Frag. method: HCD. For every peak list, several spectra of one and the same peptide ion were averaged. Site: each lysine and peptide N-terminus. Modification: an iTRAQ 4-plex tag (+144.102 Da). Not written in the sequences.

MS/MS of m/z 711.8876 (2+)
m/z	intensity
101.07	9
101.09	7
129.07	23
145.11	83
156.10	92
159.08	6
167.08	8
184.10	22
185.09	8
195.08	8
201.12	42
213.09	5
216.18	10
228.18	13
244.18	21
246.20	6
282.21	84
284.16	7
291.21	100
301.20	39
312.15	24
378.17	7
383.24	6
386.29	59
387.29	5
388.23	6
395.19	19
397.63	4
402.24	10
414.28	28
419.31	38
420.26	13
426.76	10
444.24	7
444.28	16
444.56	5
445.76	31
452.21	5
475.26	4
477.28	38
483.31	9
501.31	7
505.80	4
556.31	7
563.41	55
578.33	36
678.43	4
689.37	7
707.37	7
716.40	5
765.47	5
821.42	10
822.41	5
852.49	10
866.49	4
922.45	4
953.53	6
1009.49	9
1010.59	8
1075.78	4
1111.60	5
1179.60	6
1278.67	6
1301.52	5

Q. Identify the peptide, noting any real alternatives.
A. VGISTNETGEK
Conf.: confident, 99%
Could also be: none in contention

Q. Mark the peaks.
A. 145.11 (whole tag), 216.18 (a1), 244.18 (b1), 291.21 (y1), 301.20 (b2), 386.29 (a3), 387.29 (a3 M+1), 402.24 (y2-H2O), 414.28 (b3), 420.26 (y2), 477.28 (y3), 483.31 (b4-H2O), 501.31 (b4), 578.33 (y4), 689.37 (y5-H2O), 707.37 (y5), 716.40 (b6), 821.42 (y6), 922.45 (y7), 1009.49 (y8), 1179.60 (y10)

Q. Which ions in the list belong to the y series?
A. y1, y2, y3, y4, y5, y6, y7, y8 and y10.